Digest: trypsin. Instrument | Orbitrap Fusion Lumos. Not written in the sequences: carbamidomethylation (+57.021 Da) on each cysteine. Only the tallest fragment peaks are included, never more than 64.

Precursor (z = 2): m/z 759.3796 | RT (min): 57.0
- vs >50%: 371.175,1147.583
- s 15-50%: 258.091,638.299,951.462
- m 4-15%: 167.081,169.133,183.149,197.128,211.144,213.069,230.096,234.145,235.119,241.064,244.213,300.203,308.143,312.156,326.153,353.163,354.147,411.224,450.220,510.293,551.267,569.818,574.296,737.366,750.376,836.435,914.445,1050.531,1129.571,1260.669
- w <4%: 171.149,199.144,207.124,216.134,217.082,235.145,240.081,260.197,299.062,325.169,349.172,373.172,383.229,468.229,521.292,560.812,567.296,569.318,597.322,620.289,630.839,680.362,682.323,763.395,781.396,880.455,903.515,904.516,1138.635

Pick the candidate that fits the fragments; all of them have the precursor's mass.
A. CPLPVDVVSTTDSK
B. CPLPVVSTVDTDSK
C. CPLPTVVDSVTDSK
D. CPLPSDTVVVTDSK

CPLPVDVVSTTDSK, candidate A.

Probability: 99%
Fragment assignments: 234.145 = y2, 349.172 = y3, 450.220 = y4, 551.267 = y5, 638.299 = y6, 737.366 = y7, 836.435 = y8, 951.462 = y9, 1050.531 = y10, 1147.583 = y11, 574.296 = y11++, 1260.669 = y12, 630.839 = y12++, 258.091 = b2, 371.175 = b3, 468.229 = b4, 567.296 = b5, 682.323 = b6, 781.396 = b7, 880.455 = b8, 216.134 = y2-H2O, 620.289 = y6-H2O, 1129.571 = y11-H2O, 240.081 = b2-H2O, 353.163 = b3-H2O, 230.096 = a2, 750.376 = precursor-H2O++, 169.133 = int. PV-CO, 171.149 = int. VV-CO, 183.149 = int. PL-CO, 197.128 = int. PV, 199.144 = int. VV, 211.144 = int. PL, 217.082 = int. TD, 312.156 = int. PVD, 411.224 = int. PVDV, 510.293 = int. PVDVV, 597.322 = int. PVDVVS